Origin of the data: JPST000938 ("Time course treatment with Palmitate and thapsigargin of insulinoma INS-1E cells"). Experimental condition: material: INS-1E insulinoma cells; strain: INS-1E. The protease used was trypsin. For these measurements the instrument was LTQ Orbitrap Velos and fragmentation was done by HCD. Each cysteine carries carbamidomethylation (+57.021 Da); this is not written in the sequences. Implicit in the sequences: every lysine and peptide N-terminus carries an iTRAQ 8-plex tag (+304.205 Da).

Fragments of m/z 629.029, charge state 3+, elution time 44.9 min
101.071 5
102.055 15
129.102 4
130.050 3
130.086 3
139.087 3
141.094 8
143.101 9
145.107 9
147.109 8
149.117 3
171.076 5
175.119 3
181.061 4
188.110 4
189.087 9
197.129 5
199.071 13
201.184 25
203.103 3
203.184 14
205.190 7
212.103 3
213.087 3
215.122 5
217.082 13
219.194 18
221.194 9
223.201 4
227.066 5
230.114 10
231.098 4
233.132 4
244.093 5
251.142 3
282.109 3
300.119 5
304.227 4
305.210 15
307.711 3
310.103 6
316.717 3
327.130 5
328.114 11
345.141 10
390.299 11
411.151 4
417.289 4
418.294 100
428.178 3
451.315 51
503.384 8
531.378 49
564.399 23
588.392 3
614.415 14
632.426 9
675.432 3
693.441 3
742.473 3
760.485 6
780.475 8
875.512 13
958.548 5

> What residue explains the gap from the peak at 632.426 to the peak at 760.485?
Taking the difference yields 128.059, in agreement with glutamine (Q), residue mass 128.059.

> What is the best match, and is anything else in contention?
LITQDTESELK
Posterior probability: 99%
Next best: none

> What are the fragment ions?
y1 (451.315), y2 (564.399), y3 (693.441), y4 (780.475), b1 (418.294), b2 (531.378), b3 (632.426), b4 (760.485), b5 (875.512), y3-H2O (675.432), b3-H2O (614.415), b4-H2O (742.473), b6-H2O (958.548), a1 (390.299), a2 (503.384), int(DT-CO) (189.087), int(DT-H2O) (199.071), int(TE-CO) (203.103), int(TQ-H2O) (212.103), int(TE-H2O) (213.087), int(DT) (217.082), int(TQ) (230.114), int(TE) (231.098), int(QD) (244.093), int(TQD-H2O) (327.130), int(TQD) (345.141), immonium Q (101.071), immonium E (102.055), tag ion (305.210)

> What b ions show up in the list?
b1, b2, b3, b4 and b5.

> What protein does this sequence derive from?
Signal transducer and activator of transcription 5A (Stat5a, Q62771, Rattus norvegicus), residues 153 to 163; it is shared, with other genes numbering 1.